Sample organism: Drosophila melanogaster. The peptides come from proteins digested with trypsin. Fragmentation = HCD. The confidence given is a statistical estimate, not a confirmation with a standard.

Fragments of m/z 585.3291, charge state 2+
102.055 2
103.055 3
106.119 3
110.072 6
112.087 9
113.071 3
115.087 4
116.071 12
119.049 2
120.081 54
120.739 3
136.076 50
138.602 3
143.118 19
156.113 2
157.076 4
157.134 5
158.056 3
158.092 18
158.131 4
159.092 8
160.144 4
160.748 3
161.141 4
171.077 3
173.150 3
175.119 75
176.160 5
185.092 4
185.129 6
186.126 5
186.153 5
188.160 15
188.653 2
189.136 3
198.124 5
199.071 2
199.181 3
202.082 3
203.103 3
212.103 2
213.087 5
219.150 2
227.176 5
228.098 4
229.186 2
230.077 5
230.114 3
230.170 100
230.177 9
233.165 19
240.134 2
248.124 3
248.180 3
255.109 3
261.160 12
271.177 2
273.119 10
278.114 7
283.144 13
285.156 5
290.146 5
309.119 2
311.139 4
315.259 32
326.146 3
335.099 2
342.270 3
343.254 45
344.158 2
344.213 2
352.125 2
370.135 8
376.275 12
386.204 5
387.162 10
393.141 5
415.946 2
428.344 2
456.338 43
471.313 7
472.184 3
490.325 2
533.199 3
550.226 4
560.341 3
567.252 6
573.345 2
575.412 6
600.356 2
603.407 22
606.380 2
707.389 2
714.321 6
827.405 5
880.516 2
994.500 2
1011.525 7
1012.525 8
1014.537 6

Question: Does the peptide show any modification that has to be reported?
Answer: Yes, this peptide has a TMT 6/10/11-plex tag on the N-terminus.

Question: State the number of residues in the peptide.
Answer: 7 residues.

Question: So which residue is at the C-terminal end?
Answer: That is arginine (R).

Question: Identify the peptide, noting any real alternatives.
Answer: (tmt)-ILFYNDR [99%]

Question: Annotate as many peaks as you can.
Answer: y1 at 175.119, y2 at 290.146, y4 at 567.252, y5 at 714.321, y6 at 827.405, b1 at 343.254, b2 at 456.338, b3 at 603.407, b5 at 880.516, y1-NH3 at 158.092, y2-NH3 at 273.119, y3-NH3 at 387.162, y4-NH3 at 550.226, a1 at 315.259, a2 at 428.344, a3 at 575.412, int ND-CO at 202.082, int ND at 230.077, int LF-CO at 233.165, int LF at 261.160, int YN at 278.114, int FY-CO at 283.144, int FY at 311.139, int YND at 393.141, imm(R-NH3) at 112.087, imm(F) at 120.081, imm(Y) at 136.076, intact tag at 230.170

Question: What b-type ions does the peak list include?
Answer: b1, b2, b3 and b5.